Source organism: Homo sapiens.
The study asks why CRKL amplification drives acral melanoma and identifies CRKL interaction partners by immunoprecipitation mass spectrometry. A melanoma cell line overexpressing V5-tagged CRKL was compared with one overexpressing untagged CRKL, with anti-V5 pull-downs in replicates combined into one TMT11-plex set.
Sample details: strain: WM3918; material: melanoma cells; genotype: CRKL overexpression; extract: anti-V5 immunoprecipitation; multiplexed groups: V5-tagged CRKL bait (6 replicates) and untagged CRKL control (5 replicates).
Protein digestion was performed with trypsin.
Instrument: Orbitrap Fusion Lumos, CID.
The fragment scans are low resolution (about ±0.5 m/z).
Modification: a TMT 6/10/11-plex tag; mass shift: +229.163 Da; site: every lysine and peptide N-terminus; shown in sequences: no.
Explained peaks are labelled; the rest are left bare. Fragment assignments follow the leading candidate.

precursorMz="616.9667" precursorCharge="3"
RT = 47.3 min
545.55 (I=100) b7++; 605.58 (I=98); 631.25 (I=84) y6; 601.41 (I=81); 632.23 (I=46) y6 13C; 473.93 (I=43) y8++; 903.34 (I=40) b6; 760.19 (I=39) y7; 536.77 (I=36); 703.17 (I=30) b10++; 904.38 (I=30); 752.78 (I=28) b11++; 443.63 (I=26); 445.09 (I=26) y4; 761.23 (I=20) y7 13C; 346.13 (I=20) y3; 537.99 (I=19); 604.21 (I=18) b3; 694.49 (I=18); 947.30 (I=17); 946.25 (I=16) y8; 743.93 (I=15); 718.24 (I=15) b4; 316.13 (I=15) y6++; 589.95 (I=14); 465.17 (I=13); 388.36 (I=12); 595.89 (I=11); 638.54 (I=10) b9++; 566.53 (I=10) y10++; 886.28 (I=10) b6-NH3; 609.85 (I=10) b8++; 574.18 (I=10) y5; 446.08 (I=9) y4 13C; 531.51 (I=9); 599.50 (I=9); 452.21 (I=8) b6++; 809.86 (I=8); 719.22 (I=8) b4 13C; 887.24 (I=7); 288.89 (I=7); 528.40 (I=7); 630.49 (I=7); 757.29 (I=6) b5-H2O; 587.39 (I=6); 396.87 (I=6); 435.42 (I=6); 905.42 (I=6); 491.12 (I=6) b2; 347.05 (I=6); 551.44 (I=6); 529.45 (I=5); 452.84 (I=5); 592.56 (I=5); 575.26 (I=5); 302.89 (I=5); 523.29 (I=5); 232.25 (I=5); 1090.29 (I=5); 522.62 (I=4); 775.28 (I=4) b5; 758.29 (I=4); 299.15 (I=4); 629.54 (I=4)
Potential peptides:
1) M(ox)NINGQWEGEVNGR 99%
PTMs: oxidation on M1 | Chemical formula: C74[13C]4H122N23[15N]O26S | Theoretical neutral mass: 1847.8787 Da | Mass error: -0.3 ppm | Matched intensity: 54% | Cleavages seen: 10 of 13 | From protein: Crk-like protein (CRKL, P46109) | Position in protein: 269-282 | Species: Homo sapiens